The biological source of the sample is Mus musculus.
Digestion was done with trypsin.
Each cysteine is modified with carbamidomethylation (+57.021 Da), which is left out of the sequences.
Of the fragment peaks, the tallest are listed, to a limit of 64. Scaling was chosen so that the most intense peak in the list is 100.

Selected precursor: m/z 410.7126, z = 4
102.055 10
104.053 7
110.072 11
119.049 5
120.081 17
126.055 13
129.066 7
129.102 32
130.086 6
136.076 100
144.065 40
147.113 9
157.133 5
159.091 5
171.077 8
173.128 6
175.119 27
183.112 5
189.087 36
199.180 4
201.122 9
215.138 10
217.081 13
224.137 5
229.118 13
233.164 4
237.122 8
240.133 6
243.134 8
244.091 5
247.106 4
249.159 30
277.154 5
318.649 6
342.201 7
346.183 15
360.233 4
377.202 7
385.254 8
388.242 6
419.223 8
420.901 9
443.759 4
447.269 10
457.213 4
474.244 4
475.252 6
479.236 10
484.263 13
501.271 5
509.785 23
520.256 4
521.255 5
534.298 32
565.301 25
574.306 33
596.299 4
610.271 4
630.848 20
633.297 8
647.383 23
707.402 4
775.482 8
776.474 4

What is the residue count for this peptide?
Residue count: 14.

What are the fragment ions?
175.119 (y1 +R), 360.233 (y3 +GK), 447.269 (y4 +S), 224.137 (y4(2+)), 534.298 (y5 +S), 647.383 (y6 +L), 775.482 (y7 +K), 388.242 (y7(2+)), 509.785 (y9(2+) +NE), 574.306 (y10(2+) +E), 630.848 (y11(2+) +L), 420.901 (y11(3+)), 475.252 (y12(3+) +Y), 217.081 (b2 +DT), 443.759 (y8-18(2+)), 501.271 (y9-17(2+)), 565.301 (y10-18(2+)), 189.087 (a2), 173.128 (int(LS-28)), 183.112 (int(LS-18)), 201.122 (int(LS)), 215.138 (int(LE-28)), 243.134 (int(LE)), 244.091 (int(EN)), 249.159 (int(YL-28)), 277.154 (int(YL)), 102.055 (immonium E), 136.076 (immonium Y)

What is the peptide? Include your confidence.
DTYLENEKLSSGKR - high